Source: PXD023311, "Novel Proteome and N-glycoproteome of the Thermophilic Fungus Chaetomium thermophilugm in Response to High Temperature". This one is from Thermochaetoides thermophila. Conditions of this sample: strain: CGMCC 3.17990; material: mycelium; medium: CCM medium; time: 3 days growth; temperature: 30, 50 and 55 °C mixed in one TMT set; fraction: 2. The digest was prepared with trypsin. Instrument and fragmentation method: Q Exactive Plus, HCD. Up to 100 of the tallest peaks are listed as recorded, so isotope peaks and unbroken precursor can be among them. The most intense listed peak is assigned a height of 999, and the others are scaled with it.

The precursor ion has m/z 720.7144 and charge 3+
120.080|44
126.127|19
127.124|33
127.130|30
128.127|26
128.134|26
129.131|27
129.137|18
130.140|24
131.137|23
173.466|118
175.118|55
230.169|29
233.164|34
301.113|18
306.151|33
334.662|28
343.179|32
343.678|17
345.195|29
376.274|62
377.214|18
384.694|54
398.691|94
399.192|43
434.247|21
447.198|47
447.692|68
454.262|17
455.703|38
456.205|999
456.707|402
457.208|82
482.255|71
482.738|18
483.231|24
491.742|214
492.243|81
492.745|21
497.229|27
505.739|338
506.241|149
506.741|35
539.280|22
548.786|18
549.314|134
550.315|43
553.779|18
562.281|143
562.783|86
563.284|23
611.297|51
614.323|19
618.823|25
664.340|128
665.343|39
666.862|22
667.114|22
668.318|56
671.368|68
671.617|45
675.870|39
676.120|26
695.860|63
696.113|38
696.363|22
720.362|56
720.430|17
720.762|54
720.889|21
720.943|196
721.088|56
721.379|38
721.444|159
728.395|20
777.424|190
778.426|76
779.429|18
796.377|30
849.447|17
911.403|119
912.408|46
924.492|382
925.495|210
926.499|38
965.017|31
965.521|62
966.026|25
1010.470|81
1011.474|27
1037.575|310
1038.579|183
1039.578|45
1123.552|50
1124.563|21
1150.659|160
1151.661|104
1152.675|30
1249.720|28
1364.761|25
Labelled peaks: y1 +R (175.118), y4 +NIF (549.314), y5 +D (664.340), y6 +I (777.424), y7 +F (924.492), y8 +L (1037.575), y9 +L (1150.659), y10 +V (1249.720), y11 +D (1364.761), b1 +[TMT6plex]-D (345.195), b2 +H (482.255), b3 +E (611.297), b3(2+) (306.151), b4 +G (668.318), b4(2+) (334.662), b5 +Q (796.377), b5(2+) (398.691), b6 +D (911.403), b6(2+) (456.205), b7 +V (1010.470), b7(2+) (505.739), b8 +L (1123.552), b8(2+) (562.281), b9(2+) +L (618.823), b6-H2O(2+) (447.198), b6-NH3(2+) (447.692), b7-NH3(2+) (497.229), a2 (454.262), internal-GQD (301.113), imm F (120.080), cleaved tag (230.169), reporter (126.127), reporter (127.124), reporter (127.130), reporter (128.127), reporter (128.134), reporter (129.131), reporter (129.137), reporter (130.140), reporter (131.137), b5(2+) 13C (399.192), b6(2+) 13C (456.707), b6(2+) 13C2 (457.208), b7(2+) 13C (506.241), b7(2+) 13C2 (506.741), y4 13C (550.315), b8(2+) 13C (562.783), b8(2+) 13C2 (563.284), y5 13C (665.343), y6 13C (778.426), y6 13C2 (779.429), b6 13C (912.408), y7 13C (925.495), y7 13C2 (926.499), b7 13C (1011.474), y8 13C (1038.579), y8 13C2 (1039.578), b8 13C (1124.563), y9 13C (1151.661)
Proposed peptide: [TMT6plex]-DHEGQDVLLFIDNIFR - secure, 99%
Modified residues: a TMT 6/10/11-plex tag on the N-terminus | Elemental formula: C95[13C]4H151N24[15N]O29 | Monoisotopic mass: 2159.1214 Da | Mass error: -0.0 ppm | Cleavages seen: 13 of 15 | Precursor neutral mass: 2159.121 Da | Order not shown by the fragments: N13-F15